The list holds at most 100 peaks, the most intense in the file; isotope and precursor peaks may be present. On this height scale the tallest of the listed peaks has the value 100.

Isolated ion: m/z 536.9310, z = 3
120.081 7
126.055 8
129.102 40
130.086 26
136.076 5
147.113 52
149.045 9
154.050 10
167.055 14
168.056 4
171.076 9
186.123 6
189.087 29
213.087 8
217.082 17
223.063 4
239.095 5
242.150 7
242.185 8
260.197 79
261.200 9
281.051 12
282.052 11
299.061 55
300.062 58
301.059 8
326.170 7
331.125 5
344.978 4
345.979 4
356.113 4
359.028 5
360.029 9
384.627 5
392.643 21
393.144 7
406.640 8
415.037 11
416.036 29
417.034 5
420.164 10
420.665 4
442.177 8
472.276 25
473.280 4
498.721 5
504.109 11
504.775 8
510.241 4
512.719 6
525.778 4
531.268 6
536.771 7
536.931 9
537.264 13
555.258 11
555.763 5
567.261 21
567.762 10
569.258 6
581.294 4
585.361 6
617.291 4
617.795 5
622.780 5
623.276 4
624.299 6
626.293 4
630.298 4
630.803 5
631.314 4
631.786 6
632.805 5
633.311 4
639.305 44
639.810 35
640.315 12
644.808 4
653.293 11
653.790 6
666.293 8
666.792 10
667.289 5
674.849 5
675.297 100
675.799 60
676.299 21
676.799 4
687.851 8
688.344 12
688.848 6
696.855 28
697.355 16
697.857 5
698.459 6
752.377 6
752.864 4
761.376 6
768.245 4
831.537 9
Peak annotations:
y1 +K: 147.113
y2 +I: 260.197
y4 +PD: 472.276
y5 +I: 585.361
y12(2+): 696.855
y13(2+) +E: 761.376
b2 +SE: 217.082
b3 +N: 331.125
y1-H2O: 129.102
y1-NH3: 130.086
y2-H2O: 242.185
y10-H2O(2+): 581.294
y12-H2O(2+): 687.851
y12-NH3(2+): 688.344
y13-H2O(2+): 752.377
y13-NH3(2+): 752.864
a2: 189.087
prec(3+): 536.931
internal IPD: 326.170
y2 M+1: 261.200
y4 M+1: 473.280
prec(3+) M+1: 537.264
y12-NH3(2+) M+1: 688.848
y12(2+) M+1: 697.355
y12(2+) M+2: 697.857
Candidate peptides:
- SENVENTVIIPDIK and a calcium ion in place of two protons (+37.947 Da), position not fixed by the fragments - probable, 90%
From protein: E3 ubiquitin-protein ligase MYCBP2 (Mycbp2, Q7TPH6)
Organism: Mus musculus
Precursor neutral mass: 1607.771 Da

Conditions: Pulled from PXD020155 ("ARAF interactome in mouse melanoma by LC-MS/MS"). The biological material was derived from Mus musculus. Sample conditions: strain: NRAS-mutated mouse melanoma cells; material: cultured melanoma cells; medium: HAM F-12 with 10% fetal bovine serum; extract: anti-ARAF immunoprecipitation, on-bead tryptic digest. The peptides come from proteins digested with trypsin. Acquired on Q Exactive HF-X with HCD.